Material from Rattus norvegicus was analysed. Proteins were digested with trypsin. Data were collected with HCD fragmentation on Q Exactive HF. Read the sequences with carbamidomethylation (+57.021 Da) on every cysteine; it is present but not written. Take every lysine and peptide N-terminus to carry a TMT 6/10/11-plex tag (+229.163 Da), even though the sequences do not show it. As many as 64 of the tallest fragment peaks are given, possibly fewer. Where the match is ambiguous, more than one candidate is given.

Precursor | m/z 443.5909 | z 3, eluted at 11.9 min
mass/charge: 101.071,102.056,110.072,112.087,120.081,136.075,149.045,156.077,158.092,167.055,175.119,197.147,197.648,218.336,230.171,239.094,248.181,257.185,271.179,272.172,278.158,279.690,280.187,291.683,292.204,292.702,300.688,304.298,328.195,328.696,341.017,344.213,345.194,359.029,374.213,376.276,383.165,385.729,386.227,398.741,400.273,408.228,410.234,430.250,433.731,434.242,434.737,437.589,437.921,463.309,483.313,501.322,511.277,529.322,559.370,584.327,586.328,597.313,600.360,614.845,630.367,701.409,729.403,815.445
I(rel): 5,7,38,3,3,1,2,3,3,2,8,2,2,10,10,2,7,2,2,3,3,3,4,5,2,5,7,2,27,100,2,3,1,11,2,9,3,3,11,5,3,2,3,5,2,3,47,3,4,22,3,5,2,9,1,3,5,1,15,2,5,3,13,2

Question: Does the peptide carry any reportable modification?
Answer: The answer is no.

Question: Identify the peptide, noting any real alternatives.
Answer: EAVAEHSK (99%)

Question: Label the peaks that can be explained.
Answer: 110.072 -> imm(H), 463.309 -> y2, 600.360 -> b4, 729.403 -> b5, 230.171 -> intact tag, 376.276 -> y1, 529.322 -> b3, 102.056 -> imm(E), 300.688 -> y3++, 501.322 -> a3, 291.683 -> y3-H2O++, 430.250 -> b2, 437.921 -> precursor-NH3+++, 437.589 -> precursor-H2O+++, 701.409 -> a5, 433.731 -> b6++